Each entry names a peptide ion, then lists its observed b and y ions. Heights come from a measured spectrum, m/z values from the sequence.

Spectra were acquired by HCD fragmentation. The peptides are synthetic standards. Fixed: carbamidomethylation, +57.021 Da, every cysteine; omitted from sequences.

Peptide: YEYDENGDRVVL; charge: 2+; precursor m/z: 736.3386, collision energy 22
132.1019(3) = y1
231.1703(23) = y2
293.1132(65) = b2
330.2387(2) = y3
456.1765(12) = b3
486.3398(4) = y4
571.2035(10) = b4
571.7229(16) = b9++
590.2856(22) = y10++
601.3668(3) = y5
621.2571(83) = b10++
654.8069(4) = y11++
658.3882(15) = y6
670.7913(100) = b11++
700.2460(7) = b5
772.4312(20) = y7
814.2890(5) = b6
871.3104(1) = b7
901.4738(16) = y8
986.3374(2) = b8
1016.5007(28) = y9
1142.4385(8) = b9
1179.5641(65) = y10
1241.5070(35) = b10
1308.6067(4) = y11
1340.5753(4) = b11

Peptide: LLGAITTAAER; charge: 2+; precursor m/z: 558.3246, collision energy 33
175.1190(10) = y1
227.1754(24) = b2
284.1969(23) = b3
304.1616(1) = y2
355.2340(19) = b4
375.1987(4) = y3
446.2358(7) = y4
468.3181(1) = b5
547.2834(17) = y5
648.3311(61) = y6
761.4152(34) = y7
832.4523(9) = y8
889.4738(100) = y9
1002.5579(7) = y10

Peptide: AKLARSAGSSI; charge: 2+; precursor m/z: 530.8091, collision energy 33
132.1019(15) = y1
200.1394(32) = b2
219.1339(26) = y2
306.1660(2) = y3
313.2234(9) = b3
349.7190(1) = b7++
363.1874(1) = y4
378.2298(2) = b8++
384.2605(1) = b4
421.7458(9) = b9++
465.2618(19) = b10++
495.2906(20) = y10++
521.2566(1) = y6
540.3616(5) = b5
627.3937(2) = b6
677.3577(6) = y7
698.4308(8) = b7
748.3948(42) = y8
755.4523(9) = b8
842.4843(16) = b9
861.4789(100) = y9
929.5163(13) = b10
989.5738(1) = y10

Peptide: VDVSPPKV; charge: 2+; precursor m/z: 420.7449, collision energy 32
118.0863(2) = y1
215.1026(28) = b2
220.6470(2) = y4++
246.1812(5) = y2
314.1711(3) = b3
343.2340(20) = y3
401.2031(2) = b4
440.2867(100) = y4
527.3188(28) = y5
626.3872(8) = y6
723.4036(2) = b7
741.4141(21) = y7

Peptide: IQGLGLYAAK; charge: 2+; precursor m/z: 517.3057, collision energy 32
147.1128(5) = y1
218.1499(5) = y2
242.1499(28) = b2
289.1870(11) = y3
299.1714(14) = b3
368.2236(1) = y7++
412.2554(2) = b4
452.2504(31) = y4
460.7636(4) = y9++
565.3344(4) = y5
622.3559(24) = y6
735.4399(7) = y7
792.4614(100) = y8
920.5200(12) = y9

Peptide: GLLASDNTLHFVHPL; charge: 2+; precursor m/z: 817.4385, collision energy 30
171.1128(17) = b2
229.1547(100) = y2
284.1969(47) = b3
355.2340(9) = b4
366.2136(19) = y3
442.2660(3) = b5
465.2820(4) = y4
539.2957(5) = y9++
557.2930(2) = b6
596.8091(3) = y10++
612.3504(15) = y5
640.3251(13) = y11++
675.8437(18) = y12++
703.3647(12) = b13++
732.3857(17) = y13++
749.4093(18) = y6
751.8912(2) = b14++
772.3835(3) = b8
788.9277(2) = y14++
862.4934(6) = y7
885.4677(1) = b9
963.5411(5) = y8
1022.5266(9) = b10
1077.5840(7) = y9
1169.5950(9) = b11
1192.6110(8) = y10
1268.6633(16) = b12
1279.6429(21) = y11
1350.6801(14) = y12
1405.7223(17) = b13
1463.7642(2) = y13

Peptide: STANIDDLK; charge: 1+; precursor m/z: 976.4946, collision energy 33
147.1128(28) = y1
189.0870(26) = b2
260.1241(11) = b3
260.1969(53) = y2
374.1670(100) = b4
375.2238(47) = y3
487.2511(43) = b5
490.2508(82) = y4
602.2780(12) = b6
603.3348(38) = y5
717.3050(24) = b7
717.3777(15) = y6
788.4149(27) = y7
830.3890(12) = b8
889.4625(4) = y8

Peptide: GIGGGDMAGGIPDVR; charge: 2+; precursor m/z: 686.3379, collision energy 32
171.1128(11) = b2
175.1190(12) = y1
228.1343(5) = b3
274.1874(100) = y2
285.1557(3) = b4
389.2143(3) = y3
457.2041(5) = b6
486.2671(60) = y4
588.2446(3) = b7
599.3511(6) = y5
601.2852(1) = y13++
656.3726(18) = y6
659.2817(3) = b8
713.3940(97) = y7
716.3032(4) = b9
773.3246(2) = b10
784.4312(72) = y8
886.4088(2) = b11
915.4717(30) = y9
1030.4987(11) = y10
1087.5200(12) = y11
1144.5415(10) = y12
1201.5630(40) = y13

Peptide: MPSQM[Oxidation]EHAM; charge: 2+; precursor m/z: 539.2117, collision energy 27
150.0583(3) = y1
221.0954(6) = y2
229.1005(6) = b2
316.1326(3) = b3
358.1544(3) = y3
425.1651(5) = y7++
429.1677(20) = b7++
464.6862(20) = b8++
473.6915(100) = y8++
487.1969(2) = y4
634.2324(6) = y5
720.2691(2) = b6
762.2909(4) = y6
849.3229(27) = y7
857.3281(4) = b7
928.3652(2) = b8
946.3757(31) = y8